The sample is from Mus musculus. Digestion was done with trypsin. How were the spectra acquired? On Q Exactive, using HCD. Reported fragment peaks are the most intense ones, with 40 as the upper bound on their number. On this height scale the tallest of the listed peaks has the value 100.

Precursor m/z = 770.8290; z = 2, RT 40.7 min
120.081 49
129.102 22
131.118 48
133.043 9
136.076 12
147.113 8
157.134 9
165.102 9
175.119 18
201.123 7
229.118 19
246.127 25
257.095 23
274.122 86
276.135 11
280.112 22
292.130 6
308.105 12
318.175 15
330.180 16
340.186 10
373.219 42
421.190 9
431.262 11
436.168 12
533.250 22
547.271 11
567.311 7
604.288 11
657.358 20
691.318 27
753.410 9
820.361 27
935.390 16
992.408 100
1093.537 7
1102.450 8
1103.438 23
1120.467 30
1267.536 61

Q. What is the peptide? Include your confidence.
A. IC(+57.02)FQGDESAC(+57.02)PTR 99%

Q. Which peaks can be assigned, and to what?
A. 992.408 y9, 274.122 b2, 1267.536 y11, 120.081 F immonium, 373.219 y3, 1120.467 y10, 691.318 y6, 820.361 y7, 246.127 a2, 1103.438 y10-NH3, 533.250 y4, 280.112 C(+57.02)F-CO internal, 175.119 y1, 935.390 y8, 308.105 C(+57.02)F internal, 436.168 C(+57.02)FQ internal, 276.135 FQ internal, 604.288 y5, 133.043 C(cam) immonium, 421.190 b3, 1102.450 y10-H2O

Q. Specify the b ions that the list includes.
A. b2 and b3.

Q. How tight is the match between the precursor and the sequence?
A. Compared with the calculated m/z (770.8296), the error amounts to -0.8 ppm.

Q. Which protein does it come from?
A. Zinc finger CCHC domain-containing protein 3 (Zcchc3, Q8BPK2), residues 166 to 178.